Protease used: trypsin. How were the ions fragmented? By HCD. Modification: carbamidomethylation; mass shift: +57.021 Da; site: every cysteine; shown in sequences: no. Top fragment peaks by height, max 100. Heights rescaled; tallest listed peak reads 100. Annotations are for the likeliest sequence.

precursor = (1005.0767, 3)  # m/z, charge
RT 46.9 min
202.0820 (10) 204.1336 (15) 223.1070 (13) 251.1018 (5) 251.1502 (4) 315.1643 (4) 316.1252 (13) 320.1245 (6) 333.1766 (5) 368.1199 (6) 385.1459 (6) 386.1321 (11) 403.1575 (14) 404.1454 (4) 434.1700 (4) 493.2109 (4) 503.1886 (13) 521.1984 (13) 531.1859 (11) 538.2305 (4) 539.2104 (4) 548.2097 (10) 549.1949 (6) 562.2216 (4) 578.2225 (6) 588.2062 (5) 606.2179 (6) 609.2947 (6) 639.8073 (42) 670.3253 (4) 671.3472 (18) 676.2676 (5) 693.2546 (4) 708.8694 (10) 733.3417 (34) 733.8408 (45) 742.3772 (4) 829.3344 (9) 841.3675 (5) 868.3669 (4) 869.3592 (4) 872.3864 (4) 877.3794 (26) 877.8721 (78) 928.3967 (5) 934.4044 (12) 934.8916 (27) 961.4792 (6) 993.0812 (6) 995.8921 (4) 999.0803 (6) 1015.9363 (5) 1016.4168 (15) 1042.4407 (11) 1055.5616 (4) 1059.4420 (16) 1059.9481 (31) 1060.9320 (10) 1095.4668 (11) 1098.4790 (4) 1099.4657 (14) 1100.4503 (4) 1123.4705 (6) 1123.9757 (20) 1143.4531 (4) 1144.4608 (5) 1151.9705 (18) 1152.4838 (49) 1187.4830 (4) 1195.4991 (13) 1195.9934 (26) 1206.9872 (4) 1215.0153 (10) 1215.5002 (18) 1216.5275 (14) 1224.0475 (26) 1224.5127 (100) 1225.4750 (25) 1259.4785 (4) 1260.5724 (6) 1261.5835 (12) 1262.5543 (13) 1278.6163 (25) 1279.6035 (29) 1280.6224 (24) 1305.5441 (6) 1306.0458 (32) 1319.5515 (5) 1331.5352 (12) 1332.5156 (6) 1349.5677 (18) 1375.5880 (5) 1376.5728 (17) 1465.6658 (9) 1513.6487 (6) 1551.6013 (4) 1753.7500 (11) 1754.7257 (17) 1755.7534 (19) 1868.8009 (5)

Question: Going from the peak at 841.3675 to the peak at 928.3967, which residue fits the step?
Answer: For a gap of 87.0292, the match is serine (S), with residue mass 87.0320.

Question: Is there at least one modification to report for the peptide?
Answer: Reportable modification: yes; deamidation on Q32.

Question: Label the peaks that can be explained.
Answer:
* 204.1336 = y2
* 333.1766 = y3
* 841.3675 = y9
* 928.3967 = y10
* 493.2109 = y11++
* 1042.4407 = y12
* 1099.4657 = y13
* 1319.5515 = y15
* 1376.5728 = y16
* 1513.6487 = y17
* 829.3344 = y19++
* 1754.7257 = y20
* 877.8721 = y20++
* 1868.8009 = y21
* 934.8916 = y21++
* 1016.4168 = y22++
* 1059.9481 = y23++
* 1095.4668 = y24++
* 1123.9757 = y25++
* 1152.4838 = y26++
* 1195.9934 = y27++
* 1224.5127 = y28++
* 1306.0458 = y29++
* 1349.5677 = y30++
* 202.0820 = b3
* 316.1252 = b4
* 403.1575 = b5
* 1259.4785 = b14
* 315.1643 = y3-H2O
* 869.3592 = y20-NH3++
* 1143.4531 = y26-H2O++
* 1187.4830 = y27-NH3++
* 1215.5002 = y28-H2O++
* 385.1459 = b5-H2O
* 386.1321 = b5-NH3
* 548.2097 = b6-H2O
* 549.1949 = b6-NH3
* 606.2179 = b7-NH3
* 693.2546 = b8-NH3
* 1206.9872 = b29-H2O++
* 1332.5156 = b31-NH3++
* 999.0803 = p-H2O+++
* 223.1070 = internal SY-CO
* 251.1018 = internal SY

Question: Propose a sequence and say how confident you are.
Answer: SGGNSYGSGGASYNPGSHGGYGGGSGGGSSYQ[+0.9840]GK (99%)